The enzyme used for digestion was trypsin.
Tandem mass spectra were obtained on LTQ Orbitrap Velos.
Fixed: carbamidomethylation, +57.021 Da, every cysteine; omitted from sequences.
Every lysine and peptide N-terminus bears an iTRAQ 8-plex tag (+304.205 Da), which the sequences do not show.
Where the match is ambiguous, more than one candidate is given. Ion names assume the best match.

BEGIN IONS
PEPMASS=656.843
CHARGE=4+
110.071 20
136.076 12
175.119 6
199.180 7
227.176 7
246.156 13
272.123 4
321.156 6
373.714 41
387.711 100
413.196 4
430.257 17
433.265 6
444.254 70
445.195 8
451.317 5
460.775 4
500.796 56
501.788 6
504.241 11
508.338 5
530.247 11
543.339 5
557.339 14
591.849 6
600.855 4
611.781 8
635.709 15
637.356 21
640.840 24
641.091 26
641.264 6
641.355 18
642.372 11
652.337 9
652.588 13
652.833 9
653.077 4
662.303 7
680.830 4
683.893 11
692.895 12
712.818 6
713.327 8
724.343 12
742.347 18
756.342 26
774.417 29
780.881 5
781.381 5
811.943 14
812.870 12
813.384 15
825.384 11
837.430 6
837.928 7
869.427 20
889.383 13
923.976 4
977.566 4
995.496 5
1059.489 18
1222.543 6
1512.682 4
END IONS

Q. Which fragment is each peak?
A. 110.071 [immonium H], 136.076 [immonium Y], 175.119 [y1], 199.180 [int. IL-CO], 227.176 [int. IL], 246.156 [y2], 321.156 [y5²⁺], 387.711 [b4²⁺], 413.196 [y7-CH4SO²⁺], 433.265 [b1], 444.254 [b5²⁺], 445.195 [y7²⁺], 500.796 [b6²⁺], 504.241 [y4], 530.247 [y9²⁺], 557.339 [b7²⁺], 591.849 [b8-H2O²⁺], 600.855 [b8²⁺], 611.781 [y10²⁺], 637.356 [b3], 640.840 [prec-CH4SO⁴⁺], 641.091 [prec-CH4SO⁴⁺ 13C], 642.372 [b9-H2O²⁺], 652.337 [prec-H2O⁴⁺], 652.588 [prec-NH3⁴⁺], 652.833 [prec-NH3⁴⁺ 13C], 662.303 [y11²⁺], 680.830 [y12-CH4SO²⁺], 692.895 [b10-H2O²⁺], 712.818 [y12²⁺], 724.343 [y6-H2O], 742.347 [y6], 756.342 [y13²⁺], 774.417 [b4], 811.943 [b12²⁺], 825.384 [y7-CH4SO], 837.430 [y15-CH4SO²⁺], 837.928 [y15-CH4SO²⁺ 13C], 869.427 [y15²⁺], 889.383 [y7], 995.496 [y9-CH4SO], 1059.489 [y9], 1222.543 [y10]

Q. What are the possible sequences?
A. {"QFGHILISTTYGIM[+15.9949]THEEAR": 0.99}

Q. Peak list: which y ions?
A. y1, y2, y4, y5, y6, y7, y9, y10, y11, y12, y13 and y15.

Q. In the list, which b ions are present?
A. b1, b3, b4, b5, b6, b7, b8 and b12.

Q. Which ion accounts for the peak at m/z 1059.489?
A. The peak at m/z 1059.489 belongs to y9, i.e. the last 9 residues (GIMTHEEAR), charge 1+.

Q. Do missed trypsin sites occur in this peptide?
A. Missed cleavages: none.